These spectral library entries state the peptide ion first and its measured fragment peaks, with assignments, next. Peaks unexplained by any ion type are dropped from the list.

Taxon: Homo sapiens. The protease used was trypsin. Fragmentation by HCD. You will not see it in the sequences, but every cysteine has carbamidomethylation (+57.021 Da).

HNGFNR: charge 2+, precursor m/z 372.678
(110.071,943) (Imm-H)
(120.081,12) (Imm-F)
(158.092,19) (y1-NH3)
(175.119,81) (y1)
(224.113,39) (a2)
(235.082,84) (b2-NH3)
(252.108,315) (b2)
(272.135,24) (y2-NH3)
(289.162,15) (y2)
(309.130,13) (b3)
(319.139,14) (internal-NGF)
(363.674,133) (p-H2O 2+)
(364.166,366) (p-NH3 2+)
(436.229,27) (y3)
(456.195,30) (b4)
(476.224,22) (y4-NH3)
(493.250,545) (y4)
(570.241,23) (b5)
(590.267,130) (y5-NH3)
(607.293,999) (y5)
Estimated probability: 99%

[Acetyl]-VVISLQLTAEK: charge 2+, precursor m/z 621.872
(114.092,412) (a1)
(129.103,25) (y1-H2O)
(130.087,17) (y1-NH3)
(147.114,54) (y1)
(173.130,17) (internal-IS-CO)
(201.124,20) (internal-IS)
(213.161,746) (a2)
(223.145,49) (b2-H2O)
(241.156,569) (b2)
(276.154,15) (y2)
(329.184,34) (y3-H2O)
(347.195,42) (y3)
(354.241,58) (b3)
(393.224,20) (y7-NH3 2+)
(423.264,49) (b4-H2O)
(441.273,18) (b4)
(442.270,49) (internal-ISLQ)
(448.243,116) (y4)
(501.798,19) (y9 2+)
(536.352,23) (b5-H2O)
(561.329,89) (y5)
(672.361,32) (y6-NH3)
(689.388,104) (y6)
(795.498,16) (b7)
(802.469,132) (y7)
(871.494,37) (y8-H2O)
(889.503,673) (y8)
(1002.589,999) (y9)
(1101.654,100) (y10)
Estimated probability: 99%